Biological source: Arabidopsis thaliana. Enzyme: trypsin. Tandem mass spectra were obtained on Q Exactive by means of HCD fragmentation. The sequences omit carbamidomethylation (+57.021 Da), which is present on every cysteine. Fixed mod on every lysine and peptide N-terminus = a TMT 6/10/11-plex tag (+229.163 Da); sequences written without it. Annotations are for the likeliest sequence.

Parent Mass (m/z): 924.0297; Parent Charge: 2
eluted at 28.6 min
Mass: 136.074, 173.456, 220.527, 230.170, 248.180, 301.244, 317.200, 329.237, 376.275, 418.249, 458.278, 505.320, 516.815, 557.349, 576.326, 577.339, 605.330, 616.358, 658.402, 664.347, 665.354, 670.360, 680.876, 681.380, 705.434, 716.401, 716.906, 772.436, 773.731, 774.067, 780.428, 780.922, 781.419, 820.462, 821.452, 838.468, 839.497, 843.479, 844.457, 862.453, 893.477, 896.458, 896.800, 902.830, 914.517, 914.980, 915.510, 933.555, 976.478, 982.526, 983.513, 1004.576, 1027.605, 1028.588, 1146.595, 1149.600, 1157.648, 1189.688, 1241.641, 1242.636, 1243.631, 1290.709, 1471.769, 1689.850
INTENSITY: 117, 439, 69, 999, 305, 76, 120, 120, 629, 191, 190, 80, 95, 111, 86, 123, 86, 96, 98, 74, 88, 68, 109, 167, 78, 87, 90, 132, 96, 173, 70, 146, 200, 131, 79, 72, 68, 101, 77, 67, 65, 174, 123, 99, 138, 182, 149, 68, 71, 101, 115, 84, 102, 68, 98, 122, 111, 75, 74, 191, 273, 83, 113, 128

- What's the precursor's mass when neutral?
  1846.045 Da. Working: subtract the proton mass 1.00728 from the m/z, then multiply by 2.

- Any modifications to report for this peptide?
  Negative.

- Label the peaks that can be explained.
  230.17 [cleaved tag], 301.24 [a1], 329.24 [b1], 376.28 [y1], 458.28 [b2], 557.35 [b3], 658.40 [b4], 772.44 [b5], 820.46 [y5], 843.48 [b6], 914.52 [b7], 915.51 [p-17(2+)], 933.56 [y6], 1004.58 [y7], 1027.61 [b8], 1290.71 [y10], 1471.77 [b12]

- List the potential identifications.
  {"VEVTNAAIESLDK": 0.99}

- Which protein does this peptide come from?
  Phragmoplastin DRP1A (DRP1A, P42697), residues 455 to 467 (other genes whose proteins hold it: 1).

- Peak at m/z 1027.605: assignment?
  The ion at m/z 1027.605 is b8, corresponding to the first 8 residues (VEVTNAAI), charge 1+.

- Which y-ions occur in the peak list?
  y1, y5, y6, y7 and y10.

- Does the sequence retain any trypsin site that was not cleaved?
  No missed sites.